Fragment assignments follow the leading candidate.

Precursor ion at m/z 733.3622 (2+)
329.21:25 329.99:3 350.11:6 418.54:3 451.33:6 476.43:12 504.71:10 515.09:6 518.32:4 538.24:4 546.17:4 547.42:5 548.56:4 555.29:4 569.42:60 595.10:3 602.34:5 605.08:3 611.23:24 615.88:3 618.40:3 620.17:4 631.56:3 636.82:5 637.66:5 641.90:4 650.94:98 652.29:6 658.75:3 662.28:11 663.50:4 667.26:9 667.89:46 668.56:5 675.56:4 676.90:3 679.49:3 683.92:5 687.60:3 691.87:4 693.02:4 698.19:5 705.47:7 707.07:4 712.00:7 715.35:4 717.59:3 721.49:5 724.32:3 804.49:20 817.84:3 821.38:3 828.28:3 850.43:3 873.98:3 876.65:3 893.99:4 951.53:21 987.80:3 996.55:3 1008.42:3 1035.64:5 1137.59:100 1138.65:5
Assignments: y_2+ +YF at 329.21, y_5+ +FGE at 662.28, b_2+ +[TMTpro]-LE at 547.42, b_3+ +Q at 675.56, b_4+ +E at 804.49, b_5+ +F at 951.53, b_7+ +GE at 1137.59, b_7+ iso1 at 1138.65
Proposed sequence: [TMTpro]-LEQEFGEYF, 0.99
Monoisotopic mass: 1464.7098 Da
Observed mass: 1464.710 Da
Termini: one end was not made by the enzyme

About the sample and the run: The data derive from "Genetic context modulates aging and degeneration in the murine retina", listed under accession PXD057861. organism=Mus musculus. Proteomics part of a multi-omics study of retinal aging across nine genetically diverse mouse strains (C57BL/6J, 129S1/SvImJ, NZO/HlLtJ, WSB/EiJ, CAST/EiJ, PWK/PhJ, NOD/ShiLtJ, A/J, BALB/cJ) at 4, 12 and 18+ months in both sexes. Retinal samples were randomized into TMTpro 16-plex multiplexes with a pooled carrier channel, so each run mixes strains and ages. Recorded for this sample: material: retina; mixed conditions: nine mouse strains at 4, 12 and 18 months, both sexes, plus pooled carrier channel. Peptides were produced with trypsin as the protease. Run on Orbitrap Eclipse, fragmented with CID. Expect fragment mass errors of up to 0.5 m/z.